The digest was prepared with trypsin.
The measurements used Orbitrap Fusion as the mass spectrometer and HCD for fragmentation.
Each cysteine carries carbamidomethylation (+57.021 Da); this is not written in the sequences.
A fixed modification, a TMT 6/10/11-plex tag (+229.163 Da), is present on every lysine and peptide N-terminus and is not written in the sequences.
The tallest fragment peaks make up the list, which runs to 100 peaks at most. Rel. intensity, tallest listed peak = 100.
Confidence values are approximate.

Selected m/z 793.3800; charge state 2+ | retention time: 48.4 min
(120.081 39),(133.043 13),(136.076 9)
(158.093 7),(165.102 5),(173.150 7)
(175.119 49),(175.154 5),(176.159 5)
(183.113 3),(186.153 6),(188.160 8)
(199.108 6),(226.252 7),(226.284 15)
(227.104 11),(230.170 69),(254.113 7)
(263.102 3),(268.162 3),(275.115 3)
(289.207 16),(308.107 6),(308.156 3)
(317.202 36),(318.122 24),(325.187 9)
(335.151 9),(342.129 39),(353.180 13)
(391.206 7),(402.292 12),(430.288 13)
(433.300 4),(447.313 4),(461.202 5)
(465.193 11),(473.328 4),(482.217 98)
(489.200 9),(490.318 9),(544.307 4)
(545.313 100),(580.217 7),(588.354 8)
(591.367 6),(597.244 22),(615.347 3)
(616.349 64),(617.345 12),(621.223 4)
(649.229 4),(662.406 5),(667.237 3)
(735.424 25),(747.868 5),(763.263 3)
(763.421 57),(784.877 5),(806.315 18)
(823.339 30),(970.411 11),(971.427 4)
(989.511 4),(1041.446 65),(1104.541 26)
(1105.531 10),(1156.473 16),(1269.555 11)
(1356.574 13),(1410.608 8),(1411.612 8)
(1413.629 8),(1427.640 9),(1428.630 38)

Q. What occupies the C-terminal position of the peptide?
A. That is arginine (R).

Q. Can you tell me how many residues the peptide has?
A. Residue count: 11.

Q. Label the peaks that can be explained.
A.
mz,ion
120.081,imm. F
133.043,imm. C(cam)
158.093,y1-NH3
175.119,y1
199.108,internal PE-CO
227.104,internal PE
230.170,cleaved tag
263.102,internal DF
289.207,a1
308.107,internal FC
317.202,b1
318.122,y2-NH3
335.151,y2
342.129,internal PED
402.292,a2
430.288,b2
465.193,y3-NH3
482.217,y3
489.200,internal FPED
545.313,b3
580.217,y4-NH3
588.354,a4
597.244,y4
616.349,b4
649.229,internal PEDFC
735.424,a5
763.421,b5
806.315,y6-NH3
823.339,y6
970.411,y7
989.511,b7
1041.446,y8
1104.541,b8
1156.473,y9
1269.555,y10

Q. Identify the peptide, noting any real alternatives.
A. {"SLDAFPEDFCR": "high"}